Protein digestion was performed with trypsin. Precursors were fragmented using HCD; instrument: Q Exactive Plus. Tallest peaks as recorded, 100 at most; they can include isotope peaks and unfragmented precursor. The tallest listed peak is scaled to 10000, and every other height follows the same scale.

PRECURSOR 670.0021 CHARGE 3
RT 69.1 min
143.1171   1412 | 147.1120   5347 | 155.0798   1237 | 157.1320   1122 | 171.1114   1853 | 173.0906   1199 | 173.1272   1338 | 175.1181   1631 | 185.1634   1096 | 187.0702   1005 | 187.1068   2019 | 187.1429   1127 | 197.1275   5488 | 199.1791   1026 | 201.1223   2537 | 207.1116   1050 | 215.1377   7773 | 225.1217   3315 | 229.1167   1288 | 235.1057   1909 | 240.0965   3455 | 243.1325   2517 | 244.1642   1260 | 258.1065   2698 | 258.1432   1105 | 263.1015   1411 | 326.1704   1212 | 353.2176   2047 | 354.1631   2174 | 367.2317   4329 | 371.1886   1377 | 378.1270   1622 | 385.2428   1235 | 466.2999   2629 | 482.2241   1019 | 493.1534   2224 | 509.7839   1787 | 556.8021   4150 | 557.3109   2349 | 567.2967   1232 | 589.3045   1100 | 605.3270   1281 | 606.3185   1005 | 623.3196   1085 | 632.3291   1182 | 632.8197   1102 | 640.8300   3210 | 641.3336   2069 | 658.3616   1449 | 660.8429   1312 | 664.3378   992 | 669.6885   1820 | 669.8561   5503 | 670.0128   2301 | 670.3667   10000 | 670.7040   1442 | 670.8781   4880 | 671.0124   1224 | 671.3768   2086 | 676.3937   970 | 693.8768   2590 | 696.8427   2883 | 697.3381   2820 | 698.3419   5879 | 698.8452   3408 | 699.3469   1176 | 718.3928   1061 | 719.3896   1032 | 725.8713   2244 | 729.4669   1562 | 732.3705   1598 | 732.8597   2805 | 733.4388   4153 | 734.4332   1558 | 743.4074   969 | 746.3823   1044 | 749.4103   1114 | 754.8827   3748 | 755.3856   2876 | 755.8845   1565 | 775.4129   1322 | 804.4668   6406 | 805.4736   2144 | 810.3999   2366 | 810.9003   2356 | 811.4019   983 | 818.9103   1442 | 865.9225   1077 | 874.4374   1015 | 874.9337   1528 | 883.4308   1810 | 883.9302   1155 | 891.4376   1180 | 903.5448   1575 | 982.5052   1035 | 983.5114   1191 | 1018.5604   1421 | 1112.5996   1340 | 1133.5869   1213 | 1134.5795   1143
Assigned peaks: 147.1120 (y(1)+), 215.1377 (a(2)+), 225.1217 (b(2)-H2O+), 243.1325 (b(2)+), 354.1631 (b(3)-H2O+), 371.1886 (int LEQ), 378.1270 (int DFD), 482.2241 (b(4)-H2O+), 493.1534 (int DFDD), 509.7839 (y(10)++), 567.2967 (y(11)++), 640.8300 (y(12)++), 641.3336 (y(12)++ isotope), 698.3419 (y(13)++), 698.8452 (y(13)++ isotope), 699.3469 (y(13)++ 2nd isotope), 746.3823 (y(14)-NH3++), 754.8827 (y(14)++), 755.3856 (y(14)++ isotope), 755.8845 (y(14)++ 2nd isotope), 804.4668 (y(8)+), 805.4736 (y(8)+ isotope), 810.3999 (y(15)-NH3++), 810.9003 (y(15)-NH3++ isotope), 811.4019 (y(15)-NH3++ 2nd isotope), 818.9103 (y(15)++), 874.4374 (y(16)-H2O++), 874.9337 (y(16)-NH3++), 883.4308 (y(16)++), 883.9302 (y(16)++ isotope), 903.5448 (y(9)+), 1018.5604 (y(10)+), 1133.5869 (y(11)+)
Possible identities:
  ELEQIDFDDVAGSGRTKK - 99%
Modifications: none
Elemental formula: C85H138N24O32
Calculated mass: 2006.9909 Da
Precursor mass error: -3.2 ppm
Matched intensity: 38%
Cleavages seen: 10 of 17